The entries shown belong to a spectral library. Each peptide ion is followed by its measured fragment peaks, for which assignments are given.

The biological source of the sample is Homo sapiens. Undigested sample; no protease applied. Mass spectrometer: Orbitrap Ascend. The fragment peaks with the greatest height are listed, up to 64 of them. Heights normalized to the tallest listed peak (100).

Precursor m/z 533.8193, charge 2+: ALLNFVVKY
120.081 <56%> F immonium
129.102 <44%>
132.102 <39%>
133.086 <24%>
136.076 <59%> Y immonium
149.045 <13%>
157.134 <77%> a2+
165.055 <34%>
166.087 <20%>
173.129 <67%>
182.081 <45%> y1+
184.074 <27%>
185.129 <23%> b2+
197.129 <12%>
199.181 <13%>
201.123 <36%>
215.139 <11%>
219.134 <45%>
221.085 <58%>
225.043 <17%>
228.134 <13%>
228.171 <18%>
230.114 <11%>
243.134 <13%>
249.160 <25%>
277.155 <11%>
281.052 <19%>
292.131 <17%>
293.114 <24%>
310.177 <53%> y2+
314.150 <11%>
341.217 <12%> internal LLN
354.712 <18%>
361.187 <13%> internal NFV
375.204 <11%> internal LNF
409.244 <25%> y3+
410.086 <17%>
419.262 <32%>
425.239 <14%>
428.094 <41%>
441.759 <11%> y7++
443.253 <15%>
460.254 <18%> internal NFVV
462.271 <11%>
474.270 <16%> internal LNFV
484.301 <22%>
497.220 <14%>
508.312 <12%> y4+
538.324 <16%>
573.341 <17%>
611.726 <11%>
655.385 <24%> y5+
686.421 <20%>
708.421 <19%>
769.425 <62%> y6+
812.390 <20%>
821.504 <19%>
829.394 <23%>
870.537 <23%>
882.509 <100%> y7+
899.420 <15%>
916.423 <32%>
936.446 <18%>
1067.468 <36%>
Assignment confidence: almost certain, 99%

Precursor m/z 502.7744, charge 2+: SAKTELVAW
120.081 <25%>
129.102 <6%>
131.082 <7%> a2+
133.086 <27%>
136.075 <4%>
143.118 <7%>
146.060 <6%>
149.045 <11%>
159.092 <11%> W immonium
166.086 <4%>
171.113 <4%>
173.129 <4%>
177.112 <9%>
187.086 <3%> y1-H2O+
187.108 <3%>
188.071 <100%>
201.124 <6%>
205.097 <41%> y1+
219.134 <5%>
221.094 <2%>
221.138 <3%>
230.128 <3%>
231.098 <3%>
261.124 <2%>
276.135 <36%> y2+
281.052 <42%>
284.197 <6%> internal LVA
287.174 <4%> b3+
299.062 <14%>
332.218 <5%>
341.019 <6%>
344.182 <4%> internal TEL
344.977 <3%>
350.703 <32%>
358.209 <3%>
361.213 <5%>
371.229 <4%>
386.240 <3%>
388.221 <3%> b4+
415.038 <16%>
424.239 <7%>
443.251 <4%> internal TELV
474.304 <9%>
514.289 <2%>
517.263 <5%> b5+
571.345 <9%>
603.348 <9%>
612.335 <4%> b6-H2O+
616.327 <2%>
630.346 <22%> b6+
642.382 <7%>
683.377 <3%>
700.400 <57%>
701.384 <7%>
711.401 <6%> b7-H2O+
729.416 <31%> b7+
756.473 <3%>
772.461 <6%> a8+
782.441 <8%> b8-H2O+
784.468 <7%>
799.466 <4%>
800.453 <34%> b8+
846.470 <4%> y7+
847.469 <7%>
Assignment confidence: almost certain, 99%